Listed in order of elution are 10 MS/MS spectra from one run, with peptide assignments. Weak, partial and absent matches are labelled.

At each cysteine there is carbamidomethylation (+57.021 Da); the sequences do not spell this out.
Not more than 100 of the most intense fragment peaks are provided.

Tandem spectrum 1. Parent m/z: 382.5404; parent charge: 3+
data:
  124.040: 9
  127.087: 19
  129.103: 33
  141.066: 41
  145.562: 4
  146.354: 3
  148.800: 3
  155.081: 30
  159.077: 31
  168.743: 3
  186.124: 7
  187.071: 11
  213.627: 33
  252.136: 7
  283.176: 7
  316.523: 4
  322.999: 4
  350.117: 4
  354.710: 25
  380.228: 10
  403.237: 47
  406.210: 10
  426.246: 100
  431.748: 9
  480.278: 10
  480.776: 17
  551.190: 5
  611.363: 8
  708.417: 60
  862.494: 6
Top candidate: GEPGPPGKPGPR
Probability correct: 99%
Mass error: +0.4 ppm
Protein's organism: Homo sapiens
Order not fixed by the main ion series: G1-E2, G7-K8, P9-R12
Explained peaks:
ion	m/z
internal PG-CO	127.09
internal PG	155.08
a2	159.08
internal GK	186.12
b2	187.07
y4 2+	213.63
internal PGP	252.14
internal PGK	283.18
y7 2+	354.71
internal PPGK	380.23
y8 2+	403.24
internal PGPPG	406.21
y4	426.25
y9 2+	431.75
y10 2+	480.28
y6	611.36
y7	708.42
y9	862.49

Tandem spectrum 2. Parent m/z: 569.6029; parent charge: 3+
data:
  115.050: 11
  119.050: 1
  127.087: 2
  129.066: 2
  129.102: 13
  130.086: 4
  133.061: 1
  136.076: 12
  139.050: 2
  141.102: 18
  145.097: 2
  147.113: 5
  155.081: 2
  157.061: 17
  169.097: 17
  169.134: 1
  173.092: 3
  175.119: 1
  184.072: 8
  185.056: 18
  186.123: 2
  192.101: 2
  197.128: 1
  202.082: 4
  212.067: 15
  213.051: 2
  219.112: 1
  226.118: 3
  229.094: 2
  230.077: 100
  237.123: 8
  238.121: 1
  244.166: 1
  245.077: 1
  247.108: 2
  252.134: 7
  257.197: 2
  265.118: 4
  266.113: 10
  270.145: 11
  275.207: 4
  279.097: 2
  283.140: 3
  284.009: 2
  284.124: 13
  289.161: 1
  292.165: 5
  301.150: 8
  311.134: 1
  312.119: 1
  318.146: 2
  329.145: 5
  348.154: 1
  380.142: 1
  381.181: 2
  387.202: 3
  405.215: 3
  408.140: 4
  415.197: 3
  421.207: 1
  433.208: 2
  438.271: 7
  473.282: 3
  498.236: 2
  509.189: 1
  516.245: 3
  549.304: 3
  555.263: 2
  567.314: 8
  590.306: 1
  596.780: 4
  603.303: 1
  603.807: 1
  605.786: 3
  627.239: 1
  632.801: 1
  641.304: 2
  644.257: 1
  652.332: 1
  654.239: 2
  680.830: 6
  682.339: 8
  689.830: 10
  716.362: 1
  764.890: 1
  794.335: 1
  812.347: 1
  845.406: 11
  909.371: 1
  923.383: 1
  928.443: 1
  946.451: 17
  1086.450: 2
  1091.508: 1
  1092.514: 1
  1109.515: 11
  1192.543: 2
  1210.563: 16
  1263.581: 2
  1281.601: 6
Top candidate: NN(deam)VPATYTYDEYKK
Probability correct: 80%
Alternatives: N(deam)NVPATYTYDEYKK (20%)
The doubt is over which residue is modified.
Protein's organism: Homo sapiens
Explained peaks for the first candidate:
ion	m/z
y1-H2O	129.10
y1-NH3	130.09
imm Y	136.08
internal PA-CO	141.10
internal AT-CO	145.10
y1	147.11
internal AT-H2O	155.08
internal PA	169.10
internal VP-CO	169.13
internal AT	173.09
internal VP	197.13
a2	202.08
b2-H2O	212.07
b2-NH3	213.05
b2	230.08
internal TY-CO	237.12
internal DE	245.08
internal TY-H2O	247.11
internal PAT-H2O	252.13
y2-H2O	257.20
internal TY	265.12
internal PAT	270.15
y2	275.21
internal YD	279.10
internal YK	292.17
a3	301.15
b3-H2O	311.13
b3-NH3	312.12
b3	329.15
internal TYD	380.14
internal YDE	408.14
internal EYK	421.21
internal PATY	433.21
y3	438.27
internal TYDE	509.19
y4-H2O	549.30
y8 2+	555.26
y4	567.31
y9-H2O 2+	596.78
y9 2+	605.79
y10 2+	641.30
y11-H2O 2+	680.83
y5	682.34
y11 2+	689.83
y6	845.41
y7-H2O	928.44
y7	946.45
y8-H2O	1091.51
y8-H2O isotope	1092.51
y8	1109.52
y9-H2O	1192.54
y9	1210.56
y10-H2O	1263.58
y10	1281.60

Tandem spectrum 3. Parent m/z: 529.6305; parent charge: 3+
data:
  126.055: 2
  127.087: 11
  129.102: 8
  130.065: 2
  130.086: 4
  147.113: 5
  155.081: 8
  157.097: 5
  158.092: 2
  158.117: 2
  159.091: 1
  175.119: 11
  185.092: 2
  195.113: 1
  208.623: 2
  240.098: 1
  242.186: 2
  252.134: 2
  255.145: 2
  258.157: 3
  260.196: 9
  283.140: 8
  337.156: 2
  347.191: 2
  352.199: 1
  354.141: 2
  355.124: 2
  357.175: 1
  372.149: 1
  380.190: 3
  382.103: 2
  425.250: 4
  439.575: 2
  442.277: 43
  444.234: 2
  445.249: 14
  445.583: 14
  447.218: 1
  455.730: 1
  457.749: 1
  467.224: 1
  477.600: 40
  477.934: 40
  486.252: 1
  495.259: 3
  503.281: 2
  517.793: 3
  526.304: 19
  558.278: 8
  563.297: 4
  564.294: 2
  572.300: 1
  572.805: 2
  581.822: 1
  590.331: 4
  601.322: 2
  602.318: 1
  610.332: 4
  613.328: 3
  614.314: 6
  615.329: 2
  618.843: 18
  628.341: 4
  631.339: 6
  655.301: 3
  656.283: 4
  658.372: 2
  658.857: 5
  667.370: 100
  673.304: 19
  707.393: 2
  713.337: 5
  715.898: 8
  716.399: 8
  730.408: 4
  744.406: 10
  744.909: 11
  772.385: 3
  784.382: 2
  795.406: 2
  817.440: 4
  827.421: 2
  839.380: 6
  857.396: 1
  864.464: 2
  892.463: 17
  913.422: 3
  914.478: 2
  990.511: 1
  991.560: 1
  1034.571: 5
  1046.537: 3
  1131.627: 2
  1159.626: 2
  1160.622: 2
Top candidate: VGPPGQPGLRGEPGIR
Probability correct: 99%
Mass error: +0.5 ppm
Protein's organism: Homo sapiens
Order not fixed by the main ion series: P7-R10, G11-E12, P13-I15
Explained peaks:
ion	m/z
internal GP-CO	127.09
a2	129.10
internal GP	155.08
b2	157.10
y1-NH3	158.09
y1	175.12
internal PP	195.11
internal GPP	252.13
internal PGQ	283.14
internal PPGQ	380.19
y4-NH3	425.25
y4	442.28
y13 3+	445.25
y13 3+ isotope	445.58
y14 3+	477.60
y14 3+ isotope	477.93
y10-NH3 2+	517.79
y10 2+	526.30
y11-NH3 2+	581.82
y11 2+	590.33
y6-H2O	610.33
b7-H2O	615.33
y12 2+	618.84
y6	628.34
y13-NH3 2+	658.86
y13 2+	667.37
y14 2+	715.90
y14 2+ isotope	716.40
y15 2+	744.41
y15 2+ isotope	744.91
y10-NH3	1034.57

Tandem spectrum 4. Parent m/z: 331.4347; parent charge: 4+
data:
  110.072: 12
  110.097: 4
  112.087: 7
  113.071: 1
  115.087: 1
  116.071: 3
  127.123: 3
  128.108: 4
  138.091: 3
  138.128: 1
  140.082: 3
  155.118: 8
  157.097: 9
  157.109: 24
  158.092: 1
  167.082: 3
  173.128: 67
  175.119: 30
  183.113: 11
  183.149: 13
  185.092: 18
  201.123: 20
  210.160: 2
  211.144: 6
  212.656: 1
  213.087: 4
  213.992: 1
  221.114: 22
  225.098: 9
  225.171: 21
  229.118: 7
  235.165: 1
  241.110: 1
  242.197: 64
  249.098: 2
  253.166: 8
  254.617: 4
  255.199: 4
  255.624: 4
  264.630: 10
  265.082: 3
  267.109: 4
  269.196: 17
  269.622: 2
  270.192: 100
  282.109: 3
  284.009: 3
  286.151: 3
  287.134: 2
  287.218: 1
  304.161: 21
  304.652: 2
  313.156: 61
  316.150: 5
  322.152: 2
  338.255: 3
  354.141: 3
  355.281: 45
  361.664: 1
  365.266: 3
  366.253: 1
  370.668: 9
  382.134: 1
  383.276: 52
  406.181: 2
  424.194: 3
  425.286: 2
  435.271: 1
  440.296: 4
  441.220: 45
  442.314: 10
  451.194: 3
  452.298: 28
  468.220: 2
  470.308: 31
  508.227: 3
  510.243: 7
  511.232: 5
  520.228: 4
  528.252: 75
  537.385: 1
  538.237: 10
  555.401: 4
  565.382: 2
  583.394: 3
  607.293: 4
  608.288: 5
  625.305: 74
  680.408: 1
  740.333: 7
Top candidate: RLLSLDPSHER
Probability correct: 99%
Mass error: -0.4 ppm
Protein's organism: Homo sapiens
Order not fixed by the main ion series: R1-L2
Explained peaks:
ion	m/z
imm H	110.07
imm R-NH3	112.09
internal PS-CO	157.10
y1-H2O	157.11
y1-NH3	158.09
internal PS-H2O	167.08
internal LS-CO	173.13
y1	175.12
internal LS-H2O	183.11
internal PS	185.09
internal LS	201.12
internal DP	213.09
y3 2+	221.11
internal SH	225.10
internal LD	229.12
a2	242.20
internal HE-H2O	249.10
b2-NH3	253.17
y4-H2O 2+	255.62
y4 2+	264.63
internal HE	267.11
b2	270.19
y2-H2O	286.15
y2-NH3	287.13
y2	304.16
y5 2+	313.16
internal SLD	316.15
internal PSH	322.15
internal SHE	354.14
a3	355.28
y6-H2O 2+	361.66
b3-H2O	365.27
b3-NH3	366.25
y6 2+	370.67
b3	383.28
y3-NH3	424.19
y3	441.22
a4	442.31
internal PSHE	451.19
b4-H2O	452.30
b4	470.31
y4-H2O	510.24
y4	528.25
a5	555.40
b5-H2O	565.38
b5	583.39
y5-H2O	607.29
y5	625.31
b6-H2O	680.41
y6	740.33

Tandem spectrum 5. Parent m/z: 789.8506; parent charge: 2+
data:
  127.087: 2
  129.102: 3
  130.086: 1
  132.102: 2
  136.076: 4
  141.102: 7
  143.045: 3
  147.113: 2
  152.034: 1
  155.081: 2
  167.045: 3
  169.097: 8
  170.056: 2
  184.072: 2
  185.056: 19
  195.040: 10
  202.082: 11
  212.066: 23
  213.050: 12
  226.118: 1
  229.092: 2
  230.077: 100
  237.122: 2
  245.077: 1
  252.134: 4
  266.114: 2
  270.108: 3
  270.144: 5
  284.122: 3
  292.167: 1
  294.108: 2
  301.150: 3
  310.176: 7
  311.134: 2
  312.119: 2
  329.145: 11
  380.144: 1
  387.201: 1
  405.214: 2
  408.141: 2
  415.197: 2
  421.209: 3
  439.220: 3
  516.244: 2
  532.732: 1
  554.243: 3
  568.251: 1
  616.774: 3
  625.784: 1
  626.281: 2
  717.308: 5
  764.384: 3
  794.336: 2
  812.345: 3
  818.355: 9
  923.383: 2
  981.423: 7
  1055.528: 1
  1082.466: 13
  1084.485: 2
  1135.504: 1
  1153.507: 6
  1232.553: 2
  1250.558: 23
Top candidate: NN(deam)VPATYTYDEYK
Probability correct: 65%
Alternatives: N(deam)NVPATYTYDEYK (30%)
The doubt is over which residue is modified.
Protein's organism: Homo sapiens
Explained peaks for the first candidate:
ion	m/z
y1-H2O	129.10
y1-NH3	130.09
imm Y	136.08
internal PA-CO	141.10
y1	147.11
internal PA	169.10
a2	202.08
b2-H2O	212.07
b2-NH3	213.05
b2	230.08
internal DE	245.08
internal PAT-H2O	252.13
internal PAT	270.14
y2-H2O	292.17
a3	301.15
y2	310.18
b3-H2O	311.13
b3-NH3	312.12
b3	329.15
internal TYD	380.14
internal YDE	408.14
y3-H2O	421.21
y3	439.22
y8-H2O 2+	532.73
y4	554.24
y9-H2O 2+	568.25
y10-H2O 2+	616.77
y10 2+	625.78
y10 2+ isotope	626.28
y5	717.31
y6	818.36
y7	981.42
y8	1082.47
y9-H2O	1135.50
y9	1153.51
y10-H2O	1232.55
y10	1250.56

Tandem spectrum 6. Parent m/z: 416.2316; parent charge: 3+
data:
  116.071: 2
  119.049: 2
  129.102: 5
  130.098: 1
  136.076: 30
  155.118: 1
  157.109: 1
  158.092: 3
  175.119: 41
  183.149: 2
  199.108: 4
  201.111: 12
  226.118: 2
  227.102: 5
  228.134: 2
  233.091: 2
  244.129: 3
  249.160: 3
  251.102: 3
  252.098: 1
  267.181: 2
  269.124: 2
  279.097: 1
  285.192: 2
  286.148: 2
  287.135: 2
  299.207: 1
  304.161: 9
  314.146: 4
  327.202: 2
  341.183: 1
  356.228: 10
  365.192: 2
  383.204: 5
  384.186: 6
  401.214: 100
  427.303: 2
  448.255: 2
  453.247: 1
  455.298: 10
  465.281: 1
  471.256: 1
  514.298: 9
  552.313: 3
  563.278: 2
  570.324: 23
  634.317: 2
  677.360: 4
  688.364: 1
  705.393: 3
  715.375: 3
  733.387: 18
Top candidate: KGVAVDYLPER
Probability correct: 99%
Mass error: +1.0 ppm
Protein's organism: Homo sapiens
Order not fixed by the main ion series: K1-V3
Explained peaks:
ion	m/z
imm Y	136.08
y1-H2O	157.11
y1-NH3	158.09
y1	175.12
internal PE-CO	199.11
y3 2+	201.11
internal PE	227.10
internal GVA	228.13
internal DY-CO	251.10
b3-H2O	267.18
internal DY	279.10
b3	285.19
y2-H2O	286.15
y2-NH3	287.14
y2	304.16
internal GVAV	327.20
b4	356.23
y3-H2O	383.20
y3-NH3	384.19
y3	401.21
a5	427.30
b5	455.30
y4	514.30
b6-H2O	552.31
b6	570.32
y5	677.36
a7	705.39
b7-H2O	715.38
b7	733.39

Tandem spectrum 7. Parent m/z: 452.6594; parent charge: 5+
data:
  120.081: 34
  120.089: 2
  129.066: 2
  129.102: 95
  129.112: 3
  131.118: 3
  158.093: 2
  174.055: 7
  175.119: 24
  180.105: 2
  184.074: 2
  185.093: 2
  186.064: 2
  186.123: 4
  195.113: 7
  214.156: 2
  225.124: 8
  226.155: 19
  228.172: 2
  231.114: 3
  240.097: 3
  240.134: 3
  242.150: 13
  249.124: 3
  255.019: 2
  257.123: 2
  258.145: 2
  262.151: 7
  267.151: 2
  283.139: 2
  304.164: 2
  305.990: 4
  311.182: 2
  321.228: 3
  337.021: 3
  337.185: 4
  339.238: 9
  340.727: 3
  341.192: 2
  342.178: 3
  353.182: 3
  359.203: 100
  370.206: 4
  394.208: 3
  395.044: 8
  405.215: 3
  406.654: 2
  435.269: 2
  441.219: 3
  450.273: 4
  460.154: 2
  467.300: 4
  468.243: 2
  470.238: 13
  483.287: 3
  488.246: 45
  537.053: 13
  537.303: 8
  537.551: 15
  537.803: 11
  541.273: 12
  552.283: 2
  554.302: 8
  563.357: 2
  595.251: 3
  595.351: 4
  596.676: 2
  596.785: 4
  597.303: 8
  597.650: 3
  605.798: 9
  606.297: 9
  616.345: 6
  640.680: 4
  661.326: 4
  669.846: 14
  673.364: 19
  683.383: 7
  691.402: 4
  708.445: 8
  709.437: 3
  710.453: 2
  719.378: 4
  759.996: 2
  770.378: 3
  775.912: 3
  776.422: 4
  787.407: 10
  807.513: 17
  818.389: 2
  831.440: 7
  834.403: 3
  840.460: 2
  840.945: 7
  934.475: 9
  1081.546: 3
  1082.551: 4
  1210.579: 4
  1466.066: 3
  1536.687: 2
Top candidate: IPKIQQLVKEFFNGKEPSR at M+1
Probability correct: 90%
Protein's organism: Homo sapiens
Order not fixed by the main ion series: I1-P2, I4-Q6
Explained peaks:
ion	m/z
imm F	120.08
imm R	129.11
y1-NH3	158.09
y1	175.12
y3 2+	180.11
internal PS	185.09
internal GK	186.12
internal IQ-CO	214.16
y6 3+	225.12
internal PK	226.16
internal VK	228.17
internal KE-H2O	240.13
internal IQ	242.15
internal QQ	257.12
internal KE	258.15
y2	262.15
b3-H2O	321.23
y6 2+	337.19
b3	339.24
y3-H2O	341.19
y3-NH3	342.18
y3	359.20
internal IQQ	370.21
y7 2+	394.21
internal KEF	405.22
internal PKIQ	467.30
y4-H2O	470.24
y4	488.25
y9 2+	541.27
internal KEFF	552.28
b5-NH3	563.36
y10-H2O 2+	596.79
y10 2+	605.80
y10 2+ isotope	606.30
y5	616.35
y16 3+	640.68
y11-NH3 2+	661.33
y11 2+	669.85
y6	673.36
y17 3+	683.38
b6-NH3	691.40
b6	708.45
y12 2+	719.38
y7-NH3	770.38
y13 2+	775.91
y7	787.41
y14-NH3 2+	831.44
y8	934.48
y9	1081.55
y9 isotope	1082.55
y10	1210.58

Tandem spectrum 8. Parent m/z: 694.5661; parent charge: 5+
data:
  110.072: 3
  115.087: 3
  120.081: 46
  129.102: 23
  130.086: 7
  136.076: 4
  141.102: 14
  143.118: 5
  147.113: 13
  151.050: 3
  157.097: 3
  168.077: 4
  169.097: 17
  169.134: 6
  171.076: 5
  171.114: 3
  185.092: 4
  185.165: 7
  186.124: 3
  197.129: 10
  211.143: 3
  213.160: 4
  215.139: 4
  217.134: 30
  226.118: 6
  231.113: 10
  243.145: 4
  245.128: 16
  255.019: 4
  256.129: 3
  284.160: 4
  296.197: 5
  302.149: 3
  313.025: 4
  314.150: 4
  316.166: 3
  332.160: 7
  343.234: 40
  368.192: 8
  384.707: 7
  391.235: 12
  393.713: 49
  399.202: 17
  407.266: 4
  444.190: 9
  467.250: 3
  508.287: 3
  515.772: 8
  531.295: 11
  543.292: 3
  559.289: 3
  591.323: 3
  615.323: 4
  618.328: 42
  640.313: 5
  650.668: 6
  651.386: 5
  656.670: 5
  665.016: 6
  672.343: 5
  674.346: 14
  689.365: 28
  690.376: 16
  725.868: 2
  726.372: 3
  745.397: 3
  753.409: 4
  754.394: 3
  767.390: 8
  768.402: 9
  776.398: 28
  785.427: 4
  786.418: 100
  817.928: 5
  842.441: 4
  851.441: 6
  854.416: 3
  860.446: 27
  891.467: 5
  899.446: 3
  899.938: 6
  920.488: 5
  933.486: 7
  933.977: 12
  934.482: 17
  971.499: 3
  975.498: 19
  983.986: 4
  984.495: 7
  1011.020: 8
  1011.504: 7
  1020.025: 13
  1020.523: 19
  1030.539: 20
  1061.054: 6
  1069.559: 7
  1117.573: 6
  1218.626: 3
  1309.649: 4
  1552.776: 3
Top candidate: GGKPQFGLGELSAHATPAFTAVLTSPFPASGMPVK
Probability correct: 99%
Mass error: +0.9 ppm
Protein's organism: Homo sapiens
Order not fixed by the main ion series: G1-K3, P4-F6, G9-E10, L11-A15, P17-A18, G31-M32, P33-V34
Explained peaks:
ion	m/z
imm H	110.07
imm F	120.08
y1-H2O	129.10
y1-NH3	130.09
internal PA-CO	141.10
internal GL-CO	143.12
y1	147.11
internal SP-CO	157.10
internal PA	169.10
internal PV-CO	169.13
internal GL	171.11
internal SP	185.09
internal VL-CO	185.17
internal GK	186.12
internal PV	197.13
internal VL	213.16
internal LT	215.14
internal PF-CO	217.13
b3-NH3	226.12
b3	243.15
internal PF	245.13
internal PAS	256.13
internal SPF-H2O	314.15
internal PAF	316.17
internal SPF	332.16
y3	343.23
b8-NH3 2+	384.71
y8 2+	393.71
internal PASGM	444.19
y9 2+	467.25
y10 2+	515.77
y5	531.30
internal PQFGL	543.29
y11 2+	559.29
b6	615.32
y6	618.33
b20 3+	656.67
b7	672.34
y7	689.37
b15 2+	725.87
b15 2+ isotope	726.37
b16-H2O 2+	767.39
b8-NH3	768.40
b16 2+	776.40
b8	785.43
y8	786.42
b18-H2O 2+	851.44
b18 2+	860.45
y9	933.49
b19 2+	933.98
b19 2+ isotope	934.48
b10	971.50
b20-H2O 2+	975.50
b20 2+	984.50
b21-H2O 2+	1011.02
b21-NH3 2+	1011.50
b21 2+	1020.03
b21 2+ isotope	1020.52
y10	1030.54
b22 2+	1069.56
y11	1117.57
y12	1218.63

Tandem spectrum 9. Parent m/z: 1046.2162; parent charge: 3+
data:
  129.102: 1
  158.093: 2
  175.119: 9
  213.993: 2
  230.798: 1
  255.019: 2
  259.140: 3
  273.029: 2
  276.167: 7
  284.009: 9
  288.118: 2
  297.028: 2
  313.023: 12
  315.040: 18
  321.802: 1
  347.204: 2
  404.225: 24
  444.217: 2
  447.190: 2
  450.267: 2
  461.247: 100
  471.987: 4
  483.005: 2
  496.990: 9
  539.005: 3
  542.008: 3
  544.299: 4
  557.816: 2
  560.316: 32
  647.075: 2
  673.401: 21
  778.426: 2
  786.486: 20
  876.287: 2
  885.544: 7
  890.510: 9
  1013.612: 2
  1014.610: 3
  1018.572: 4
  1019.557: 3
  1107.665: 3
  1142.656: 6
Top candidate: VPGPVQQALQSAEMSLDEIEQVILVGGATR at M+1
Probability correct: 90%
Protein's organism: Homo sapiens
Order not fixed by the main ion series: V1-V5, Q6-L9, S11-I19, Q21-V22
Explained peaks:
ion	m/z
y1-NH3	158.09
y1	175.12
y2-NH3	259.14
y2	276.17
internal SAE	288.12
y3	347.20
y4	404.23
y5-NH3	444.22
internal MSLD	447.19
b5	450.27
y5	461.25
y6	560.32
y7	673.40
y8	786.49
b9	890.51
y10	1013.61
y10 isotope	1014.61
b10	1018.57
y11	1142.66

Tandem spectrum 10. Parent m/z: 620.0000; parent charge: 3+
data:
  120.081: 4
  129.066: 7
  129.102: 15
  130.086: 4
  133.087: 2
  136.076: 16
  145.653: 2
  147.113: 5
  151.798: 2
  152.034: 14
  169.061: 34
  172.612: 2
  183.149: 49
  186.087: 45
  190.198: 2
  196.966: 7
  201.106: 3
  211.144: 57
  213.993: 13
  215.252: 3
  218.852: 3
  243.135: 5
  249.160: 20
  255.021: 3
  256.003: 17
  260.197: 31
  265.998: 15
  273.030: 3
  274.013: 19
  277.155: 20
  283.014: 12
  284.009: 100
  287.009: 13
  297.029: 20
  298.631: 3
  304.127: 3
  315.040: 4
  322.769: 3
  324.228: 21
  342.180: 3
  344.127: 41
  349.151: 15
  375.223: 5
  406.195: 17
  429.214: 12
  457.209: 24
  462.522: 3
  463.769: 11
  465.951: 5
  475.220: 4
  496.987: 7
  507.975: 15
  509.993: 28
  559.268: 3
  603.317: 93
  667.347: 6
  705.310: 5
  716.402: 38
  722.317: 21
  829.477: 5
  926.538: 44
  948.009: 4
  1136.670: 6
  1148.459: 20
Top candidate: GQYLEMPLPLLPMDLK
Probability correct: 99%
Mass error: +0.1 ppm
Protein's organism: Homo sapiens
Order not fixed by the main ion series: G1-Q2, L4-M6, P7-L8, P12-M13
Explained peaks:
ion	m/z
y1-H2O	129.10
y1-NH3	130.09
imm Y	136.08
y1	147.11
b2-NH3	169.06
b2	186.09
y2	260.20
internal LPL	324.23
internal PMD	344.13
b3	349.15
y3	375.22
internal YLE	406.20
internal LPMD	457.21
y8 2+	463.77
y5	603.32
internal PLLPMD	667.35
y6	716.40
b6	722.32
y7	829.48
y8	926.54
y10	1136.67

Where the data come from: The sample was taken from Homo sapiens. Enzymatic digestion was performed using trypsin. The fragmentation method was HCD.